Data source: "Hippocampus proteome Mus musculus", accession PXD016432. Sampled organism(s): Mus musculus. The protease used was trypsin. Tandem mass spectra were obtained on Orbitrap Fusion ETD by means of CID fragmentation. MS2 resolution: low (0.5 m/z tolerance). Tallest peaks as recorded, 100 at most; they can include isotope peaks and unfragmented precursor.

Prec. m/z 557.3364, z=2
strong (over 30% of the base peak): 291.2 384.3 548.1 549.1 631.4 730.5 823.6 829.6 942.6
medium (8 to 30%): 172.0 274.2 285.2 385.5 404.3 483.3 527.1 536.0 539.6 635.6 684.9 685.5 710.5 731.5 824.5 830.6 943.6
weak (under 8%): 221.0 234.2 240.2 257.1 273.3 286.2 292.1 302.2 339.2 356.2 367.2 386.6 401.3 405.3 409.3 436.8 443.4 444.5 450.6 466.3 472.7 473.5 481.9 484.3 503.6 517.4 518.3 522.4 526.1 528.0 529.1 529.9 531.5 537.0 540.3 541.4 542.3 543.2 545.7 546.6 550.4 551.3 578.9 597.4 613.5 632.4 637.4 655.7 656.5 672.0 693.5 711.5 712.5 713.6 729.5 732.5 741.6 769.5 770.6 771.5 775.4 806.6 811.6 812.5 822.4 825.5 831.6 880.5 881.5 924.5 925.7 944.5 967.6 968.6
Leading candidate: (+43.01)-QIVVNLLGSK (fairly confident)
Modifications: carbamylation on the N-terminus
Chemical formula: C49H88N14O15
Calculated monoisotopic mass: 1112.6554 Da
Precursor error: +2.6 ppm
Explained intensity: 71%
Cleavages seen: 9 of 9
Source protein: Synaptojanin-1 (Synj1, Q8CHC4)
Measured neutral mass: 1112.658 Da
Order not fixed by the main ion series: none
Fragment annotation: 172.0 b(1), 234.2 y(2), 273.3 y(3)-H2O, 274.2 y(3)-NH3, 285.2 b(2), 291.2 y(3), 356.2 a(3), 367.2 b(3)-NH3, 384.3 b(3), 385.5 b(3) iso1, 404.3 y(4), 405.3 y(4) iso1, 466.3 b(4)-NH3, 483.3 b(4), 484.3 b(4) iso1, 517.4 y(5), 518.3 y(5) iso1, 548.1 precursor-H2O++, 597.4 b(5), 631.4 y(6), 632.4 y(6) iso1, 693.5 b(6)-NH3, 710.5 b(6), 711.5 b(6) iso1, 712.5 y(7)-H2O, 713.6 y(7)-H2O iso1, 730.5 y(7), 731.5 y(7) iso1, 806.6 b(7)-NH3, 811.6 y(8)-H2O, 823.6 b(7), 824.5 b(7) iso1, 829.6 y(8), 830.6 y(8) iso1, 880.5 b(8), 881.5 b(8) iso1, 942.6 y(9), 943.6 y(9) iso1, 967.6 b(9), 968.6 b(9) iso1